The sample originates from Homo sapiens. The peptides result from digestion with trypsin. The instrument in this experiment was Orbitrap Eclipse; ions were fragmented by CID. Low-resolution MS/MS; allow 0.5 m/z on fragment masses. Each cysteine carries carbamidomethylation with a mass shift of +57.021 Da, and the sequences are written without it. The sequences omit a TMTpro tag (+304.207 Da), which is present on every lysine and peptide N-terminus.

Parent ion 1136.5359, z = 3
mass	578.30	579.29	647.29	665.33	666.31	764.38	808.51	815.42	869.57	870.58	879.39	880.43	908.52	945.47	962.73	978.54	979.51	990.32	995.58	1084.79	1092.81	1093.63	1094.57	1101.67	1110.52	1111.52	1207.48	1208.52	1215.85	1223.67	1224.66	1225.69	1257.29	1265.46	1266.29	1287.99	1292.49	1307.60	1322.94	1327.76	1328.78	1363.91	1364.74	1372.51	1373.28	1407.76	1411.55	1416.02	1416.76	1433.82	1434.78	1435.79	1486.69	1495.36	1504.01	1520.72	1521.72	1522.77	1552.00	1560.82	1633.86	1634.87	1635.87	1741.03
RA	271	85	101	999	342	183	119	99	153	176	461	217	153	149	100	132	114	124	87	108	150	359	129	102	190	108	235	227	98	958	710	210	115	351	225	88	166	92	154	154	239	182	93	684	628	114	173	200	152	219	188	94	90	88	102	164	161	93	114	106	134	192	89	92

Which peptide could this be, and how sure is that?
LM[+15.9949]SANASDLPLSIECFMNDVDVSGTMNR
Assignment confidence: almost certain

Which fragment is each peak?
578.30 y5, 579.29 y5 M+1, 647.29 y6-H2O, 665.33 y6, 666.31 y6 M+1, 764.38 y7, 879.39 y8, 880.43 y8 M+1, 908.52 b6, 978.54 y9 or b7-NH3, 995.58 b7, 1110.52 b8, 1111.52 b8 M+1, 1207.48 y11, 1215.85 b19^2, 1223.67 b9, 1224.66 b9 M+1, 1265.46 b20^2, 1322.94 b21^2, 1372.51 b22^2, 1416.02 b23^2, 1416.76 b11-NH3, 1433.82 b11, 1434.78 b11 M+1, 1520.72 b12, 1521.72 b12 M+1, 1633.86 b13

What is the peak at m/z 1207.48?
What appears at m/z 1207.48 is y11, namely the last 11 residues (NDVDVSGTMNR), charge 1+.

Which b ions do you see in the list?
b6, b7, b8, b9, b11, b12, b13, b19, b20, b21, b22 and b23.

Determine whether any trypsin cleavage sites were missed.
Zero missed sites.